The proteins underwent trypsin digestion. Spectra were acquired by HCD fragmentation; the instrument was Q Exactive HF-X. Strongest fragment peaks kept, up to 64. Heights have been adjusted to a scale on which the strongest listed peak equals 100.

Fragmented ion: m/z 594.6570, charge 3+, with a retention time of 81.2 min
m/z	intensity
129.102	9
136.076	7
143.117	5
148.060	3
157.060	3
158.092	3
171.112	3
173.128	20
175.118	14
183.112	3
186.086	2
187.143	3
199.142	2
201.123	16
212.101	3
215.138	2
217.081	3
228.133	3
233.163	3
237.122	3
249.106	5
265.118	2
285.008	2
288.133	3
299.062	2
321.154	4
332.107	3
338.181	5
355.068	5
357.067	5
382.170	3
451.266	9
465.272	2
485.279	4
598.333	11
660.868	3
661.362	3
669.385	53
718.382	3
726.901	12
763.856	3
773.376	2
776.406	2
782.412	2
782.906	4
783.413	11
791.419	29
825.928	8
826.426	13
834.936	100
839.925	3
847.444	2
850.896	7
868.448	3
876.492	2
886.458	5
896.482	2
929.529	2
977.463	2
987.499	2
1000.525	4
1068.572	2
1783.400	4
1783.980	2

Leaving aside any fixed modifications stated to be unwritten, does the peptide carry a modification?
No, none to report.

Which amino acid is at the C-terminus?
Arginine, written R.

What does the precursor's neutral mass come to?
The calculation (m/z − 1.00728) × 3 returns 1780.949 Da.

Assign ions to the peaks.
834.936 y14^2 | 791.419 y13^2 | 173.128 a2 | 201.123 b2 | 175.118 y1 | 826.426 y14-17^2 | 726.901 y12^2 | 598.333 y4 | 783.413 y6 | 451.266 y3 | 825.928 y14-18^2 | 136.076 imm Y | 886.458 b8 | 338.181 y2 | 321.154 y2-17 | 782.906 y13-17^2 | 187.143 int(TL-28) | 660.868 y11-17^2 | 183.112 b2-18 | 332.107 int(SED) | 718.382 y12-17^2 | 158.092 y1-17 | 868.448 b8-18 | 217.081 int(SE) | 228.133 int(LN) | 782.412 y13-18^2 | 1068.572 y9 | 215.138 int(TL) | 186.086 int(NA)

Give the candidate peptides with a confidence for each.
ISEDLRATLNAFLYR
ID confidence: 0.99

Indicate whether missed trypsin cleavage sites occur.
1 altogether: after R6.